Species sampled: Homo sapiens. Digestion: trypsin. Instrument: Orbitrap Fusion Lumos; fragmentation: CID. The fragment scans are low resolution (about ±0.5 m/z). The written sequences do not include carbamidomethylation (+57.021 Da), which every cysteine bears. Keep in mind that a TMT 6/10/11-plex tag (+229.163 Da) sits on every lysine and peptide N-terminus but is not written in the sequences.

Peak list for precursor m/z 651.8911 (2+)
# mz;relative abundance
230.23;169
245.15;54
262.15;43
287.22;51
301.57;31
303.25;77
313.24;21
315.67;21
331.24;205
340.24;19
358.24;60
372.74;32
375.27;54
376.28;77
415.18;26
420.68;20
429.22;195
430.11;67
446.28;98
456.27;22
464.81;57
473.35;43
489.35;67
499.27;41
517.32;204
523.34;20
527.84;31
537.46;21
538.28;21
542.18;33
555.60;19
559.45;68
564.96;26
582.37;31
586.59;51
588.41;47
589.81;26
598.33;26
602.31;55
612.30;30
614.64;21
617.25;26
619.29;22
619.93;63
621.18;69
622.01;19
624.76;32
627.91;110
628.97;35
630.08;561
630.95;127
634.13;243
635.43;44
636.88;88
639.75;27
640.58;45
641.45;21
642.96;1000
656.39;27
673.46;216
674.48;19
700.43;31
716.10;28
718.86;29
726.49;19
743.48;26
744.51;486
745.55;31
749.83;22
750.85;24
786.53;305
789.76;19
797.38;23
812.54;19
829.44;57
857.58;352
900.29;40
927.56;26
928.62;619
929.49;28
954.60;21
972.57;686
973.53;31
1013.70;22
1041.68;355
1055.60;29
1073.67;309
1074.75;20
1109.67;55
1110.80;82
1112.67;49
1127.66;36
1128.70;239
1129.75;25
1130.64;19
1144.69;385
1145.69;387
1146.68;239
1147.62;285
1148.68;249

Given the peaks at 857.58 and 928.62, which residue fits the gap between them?
The gap equals 71.04 and corresponds to alanine (A), which has a residue mass of 71.04.

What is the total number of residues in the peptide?
9 residues in total.

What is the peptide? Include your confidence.
  TWLNIALSR - 99%

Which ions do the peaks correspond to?
y2 (262.15) | y3 (375.27) | y4 (446.28) | y5 (559.45) | y6 (673.46) | y7 (786.53) | y8 (972.57) | b1 (331.24) | b2 (517.32) | b4 (744.51) | b5 (857.58) | b6 (928.62) | b7 (1041.68) | b8 (1128.70) | y2-NH3 (245.15) | y3-NH3 (358.24) | y4-NH3 (429.22) | y6-NH3 (656.39) | y8-H2O (954.60) | b2-H2O (499.27) | b4-H2O (726.49) | b8-H2O (1110.80) | a1 (303.25) | a2 (489.35) | a7 (1013.70) | prec-H2O++ (642.96) | y4-NH3 13C (430.11) | y6 13C (674.48) | b4 13C (745.55) | b6 13C (929.49) | y8 13C (973.53) | b8 13C (1129.75)

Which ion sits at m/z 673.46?
mz=673.46; ion=y6; description=the last 6 residues (NIALSR), charge 1+

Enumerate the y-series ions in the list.
y2, y3, y4, y5, y6, y7 and y8.